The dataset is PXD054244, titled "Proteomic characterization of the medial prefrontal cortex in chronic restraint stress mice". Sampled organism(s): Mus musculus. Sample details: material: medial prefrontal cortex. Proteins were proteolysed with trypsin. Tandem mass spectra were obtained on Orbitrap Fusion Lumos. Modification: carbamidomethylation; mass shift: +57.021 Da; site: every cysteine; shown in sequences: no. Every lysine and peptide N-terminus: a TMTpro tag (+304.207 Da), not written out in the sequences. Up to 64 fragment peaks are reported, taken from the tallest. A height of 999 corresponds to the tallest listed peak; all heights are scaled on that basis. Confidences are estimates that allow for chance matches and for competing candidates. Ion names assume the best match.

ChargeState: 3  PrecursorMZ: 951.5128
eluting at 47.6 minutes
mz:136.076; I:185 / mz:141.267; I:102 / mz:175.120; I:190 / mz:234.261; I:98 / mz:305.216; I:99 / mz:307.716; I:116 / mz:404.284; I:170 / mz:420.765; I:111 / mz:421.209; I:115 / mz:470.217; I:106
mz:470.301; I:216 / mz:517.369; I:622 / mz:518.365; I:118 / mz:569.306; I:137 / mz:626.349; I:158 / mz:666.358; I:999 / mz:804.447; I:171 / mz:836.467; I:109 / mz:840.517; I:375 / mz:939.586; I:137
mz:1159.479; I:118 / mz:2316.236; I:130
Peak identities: y6 (666.36), b2 (517.37), b5 (840.52), y1 (175.12), imm Y (136.08), b1 (404.28), b6 (939.59), y5 (569.31), y8 (836.47), tag ion (305.22)
Best match: VLPPEVADGSVVDDGVYAVPPPAER 90%
Modifications: only the fixed ones
Calculated mass: 2851.4928 Da
Intensity explained: 66%
Bonds covered: 8 of 24
Source protein: Breast cancer anti-estrogen resistance protein 1 (Bcar1, Q61140)